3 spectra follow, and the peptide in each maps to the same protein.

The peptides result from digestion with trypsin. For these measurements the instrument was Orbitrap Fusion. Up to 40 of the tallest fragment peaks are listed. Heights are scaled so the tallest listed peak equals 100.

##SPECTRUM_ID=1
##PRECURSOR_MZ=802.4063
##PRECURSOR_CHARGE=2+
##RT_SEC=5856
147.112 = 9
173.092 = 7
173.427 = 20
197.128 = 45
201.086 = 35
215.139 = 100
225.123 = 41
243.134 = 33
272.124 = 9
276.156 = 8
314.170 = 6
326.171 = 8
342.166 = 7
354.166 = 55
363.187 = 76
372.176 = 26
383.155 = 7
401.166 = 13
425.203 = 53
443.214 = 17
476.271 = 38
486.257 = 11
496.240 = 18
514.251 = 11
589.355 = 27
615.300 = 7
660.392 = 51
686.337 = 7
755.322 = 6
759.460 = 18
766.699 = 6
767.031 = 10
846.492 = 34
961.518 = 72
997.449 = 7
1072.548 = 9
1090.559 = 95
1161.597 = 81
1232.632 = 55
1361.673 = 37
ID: EIEAAEDSVALISEK, confident
What each peak is: 215.14 is a2; 1090.56 is y10; 1161.60 is y11; 363.19 is y3; 961.52 is y9; 1232.63 is y12; 354.17 is b3-H2O; 425.20 is b4-H2O; 660.39 is y6; 225.12 is b2-H2O; 476.27 is y4; 1361.67 is y13; 201.09 is internal EA; 846.49 is y8; 243.13 is b2; 589.36 is y5; 372.18 is b3; 496.24 is b5-H2O; 759.46 is y7; 443.21 is b4; 401.17 is internal EAAE; 486.26 is a5; 514.25 is b5; 272.12 is internal EAA; 1072.55 is y10-H2O; 147.11 is y1; 276.16 is y2; 997.45 is b10-H2O; 173.09 is internal EA-CO; 314.17 is internal IEA

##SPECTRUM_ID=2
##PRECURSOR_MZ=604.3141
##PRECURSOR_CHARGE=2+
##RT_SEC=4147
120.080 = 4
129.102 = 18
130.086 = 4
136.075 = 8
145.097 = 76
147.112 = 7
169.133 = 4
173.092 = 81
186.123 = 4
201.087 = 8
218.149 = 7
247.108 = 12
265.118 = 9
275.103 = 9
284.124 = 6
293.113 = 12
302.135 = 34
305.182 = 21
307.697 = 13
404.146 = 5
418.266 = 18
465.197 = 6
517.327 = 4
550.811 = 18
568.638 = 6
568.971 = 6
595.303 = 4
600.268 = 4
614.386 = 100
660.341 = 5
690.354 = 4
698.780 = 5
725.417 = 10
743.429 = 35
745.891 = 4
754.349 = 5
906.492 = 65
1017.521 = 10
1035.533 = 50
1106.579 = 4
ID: TAEYEPVLSAK, confident
What each peak is: 614.39 is y6; 173.09 is b2; 145.10 is a2; 906.49 is y8; 1035.53 is y9; 743.43 is y7; 302.14 is b3; 305.18 is y3; 129.10 is y1-H2O; 418.27 is y4; 307.70 is y6(2+); 293.11 is internal EY; 725.42 is y7-H2O; 1017.52 is y9-H2O; 275.10 is internal EY-H2O; 265.12 is internal EY-CO; 201.09 is internal AE; 136.08 is imm Y; 147.11 is y1; 218.15 is y2; 284.12 is b3-H2O; 465.20 is b4; 1106.58 is y10; 130.09 is y1-NH3; 595.30 is parent-H2O(2+)

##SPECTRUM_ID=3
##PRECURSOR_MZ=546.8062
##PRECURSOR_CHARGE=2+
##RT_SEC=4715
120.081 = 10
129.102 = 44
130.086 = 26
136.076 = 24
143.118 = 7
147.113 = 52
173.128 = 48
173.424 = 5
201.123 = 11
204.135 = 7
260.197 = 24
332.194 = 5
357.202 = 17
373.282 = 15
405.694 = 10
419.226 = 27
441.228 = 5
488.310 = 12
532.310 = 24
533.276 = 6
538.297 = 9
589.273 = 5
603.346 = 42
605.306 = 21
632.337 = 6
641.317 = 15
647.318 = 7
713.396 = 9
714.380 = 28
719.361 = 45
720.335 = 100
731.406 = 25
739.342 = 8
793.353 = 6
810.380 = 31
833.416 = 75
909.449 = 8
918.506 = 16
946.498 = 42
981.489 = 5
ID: RGYIDDIIK, confident
What each peak is: 720.34 is b6; 833.42 is b7; 147.11 is y1; 129.10 is y1-H2O; 946.50 is b8; 130.09 is y1-NH3; 260.20 is y2; 136.08 is imm Y; 605.31 is b5; 918.51 is a8; 373.28 is y3; 488.31 is y4; 538.30 is parent-NH3(2+)

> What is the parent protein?
Carboxyl transferase domain protein (CLOSTASPAR_05439, C0D841, [Clostridium] asparagiforme).

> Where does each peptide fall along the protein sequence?
TAEYEPVLSAK (303-313), EIEAAEDSVALISEK (419-433), RGYIDDIIK (450-458).

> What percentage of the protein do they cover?
Covered residues: 35/488 (7%).